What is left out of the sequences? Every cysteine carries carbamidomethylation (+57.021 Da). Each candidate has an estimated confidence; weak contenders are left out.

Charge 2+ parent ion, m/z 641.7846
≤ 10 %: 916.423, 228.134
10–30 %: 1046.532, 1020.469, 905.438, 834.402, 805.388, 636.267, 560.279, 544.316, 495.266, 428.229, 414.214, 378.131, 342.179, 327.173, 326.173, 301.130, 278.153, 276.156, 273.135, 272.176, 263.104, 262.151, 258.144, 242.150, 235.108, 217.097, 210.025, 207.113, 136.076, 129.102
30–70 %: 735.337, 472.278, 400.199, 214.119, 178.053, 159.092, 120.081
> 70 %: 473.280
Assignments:
y2 278.153
y5 636.267
y6 735.337
y7 834.402
y8 905.438
y9 1020.469
b2 263.104
b3 378.131
y1-H2O 129.102
a2 235.108
imm. F 120.081
Peptide matches:
#1 FDDAVVQS(+27.99)DMK: 85%
Chemical formula: C54H83N13O21S; Monoisotopic mass: 1281.5547 Da; Explained intensity: 25%; Organism: Mus musculus; Observed mass: 1281.555 Da; Residues whose order the peaks leave open: F1-D2, Q7-D9, M10-K11

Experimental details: Derived from Mus musculus. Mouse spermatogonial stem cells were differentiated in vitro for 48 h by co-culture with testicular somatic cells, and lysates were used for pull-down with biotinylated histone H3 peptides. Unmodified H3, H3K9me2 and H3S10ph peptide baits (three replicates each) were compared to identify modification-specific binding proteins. Proteins were subjected to digestion with trypsin. Acquisition was done on Orbitrap Fusion Lumos. Fragments with a clear isotope pattern were recalculated as singly charged ions.